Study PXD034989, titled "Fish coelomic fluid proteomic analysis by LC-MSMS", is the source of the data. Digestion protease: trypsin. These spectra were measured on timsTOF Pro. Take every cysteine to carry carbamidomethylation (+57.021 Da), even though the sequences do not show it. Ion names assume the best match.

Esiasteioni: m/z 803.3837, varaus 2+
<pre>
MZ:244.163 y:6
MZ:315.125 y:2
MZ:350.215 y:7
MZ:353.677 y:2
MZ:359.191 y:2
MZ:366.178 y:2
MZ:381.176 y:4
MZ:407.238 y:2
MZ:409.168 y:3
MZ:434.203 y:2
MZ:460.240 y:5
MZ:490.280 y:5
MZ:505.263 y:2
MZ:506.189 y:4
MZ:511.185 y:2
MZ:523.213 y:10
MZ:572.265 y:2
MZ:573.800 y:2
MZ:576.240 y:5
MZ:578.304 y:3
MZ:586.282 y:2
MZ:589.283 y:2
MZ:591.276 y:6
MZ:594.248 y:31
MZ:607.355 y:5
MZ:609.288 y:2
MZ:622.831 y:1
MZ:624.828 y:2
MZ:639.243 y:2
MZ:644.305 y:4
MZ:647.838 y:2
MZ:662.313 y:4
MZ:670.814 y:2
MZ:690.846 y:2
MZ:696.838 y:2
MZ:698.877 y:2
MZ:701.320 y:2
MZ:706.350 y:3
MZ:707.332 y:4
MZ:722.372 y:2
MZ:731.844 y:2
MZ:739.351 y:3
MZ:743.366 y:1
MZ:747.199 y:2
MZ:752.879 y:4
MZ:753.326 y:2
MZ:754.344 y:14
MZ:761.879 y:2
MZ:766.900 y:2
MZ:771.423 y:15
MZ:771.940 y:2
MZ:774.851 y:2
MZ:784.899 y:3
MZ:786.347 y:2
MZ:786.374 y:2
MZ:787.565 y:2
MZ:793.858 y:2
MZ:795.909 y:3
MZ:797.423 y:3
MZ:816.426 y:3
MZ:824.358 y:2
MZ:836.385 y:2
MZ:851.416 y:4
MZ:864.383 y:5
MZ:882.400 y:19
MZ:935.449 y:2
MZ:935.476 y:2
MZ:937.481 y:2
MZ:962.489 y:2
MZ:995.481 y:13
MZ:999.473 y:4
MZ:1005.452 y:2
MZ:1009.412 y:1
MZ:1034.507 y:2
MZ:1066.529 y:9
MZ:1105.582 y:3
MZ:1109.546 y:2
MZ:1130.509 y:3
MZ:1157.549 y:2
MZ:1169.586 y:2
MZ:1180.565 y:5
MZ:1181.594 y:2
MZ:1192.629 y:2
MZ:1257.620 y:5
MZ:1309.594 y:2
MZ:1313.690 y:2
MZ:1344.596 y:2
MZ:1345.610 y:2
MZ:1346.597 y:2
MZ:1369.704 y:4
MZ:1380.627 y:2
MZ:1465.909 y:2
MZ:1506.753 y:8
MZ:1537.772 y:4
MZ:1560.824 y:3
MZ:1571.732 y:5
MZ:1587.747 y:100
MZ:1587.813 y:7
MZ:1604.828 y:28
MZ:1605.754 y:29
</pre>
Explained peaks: {"b6-NH3": 594.248, "parent": 1605.754, "y7": 882.400, "y6": 754.344, "y8": 995.481, "b5-NH3": 523.213, "y9": 1066.529, "y5": 591.276, "y2": 244.163, "y10": 1180.565, "y4": 460.240, "y7-H2O": 864.383, "b7-NH3": 707.332, "b7-H2O": 706.350, "b4-NH3": 409.168, "y13²⁺": 739.351, "y11": 1309.594, "b12-H2O M+1": 1345.610, "y12": 1380.627, "y3": 359.191, "internal-YMTD": 511.185, "b12-H2O": 1344.596}
Possible sequences: {"QPAENALQYMTDPK": "99%"}
Formula: C69H108N18O24S
Calculated mass: 1604.7505 Da
Explained intensity: 34%
Precursor neutral mass: 1604.753 Da
Order not shown by the fragments: P13-K14
Probable co-eluting peptide: VHLSAVTENTFLM(ox)K/2 at m/z 803.41, with b3 350.215, b6 607.355, y8 999.473, y10 1169.586, y12 1369.704, y13 1506.753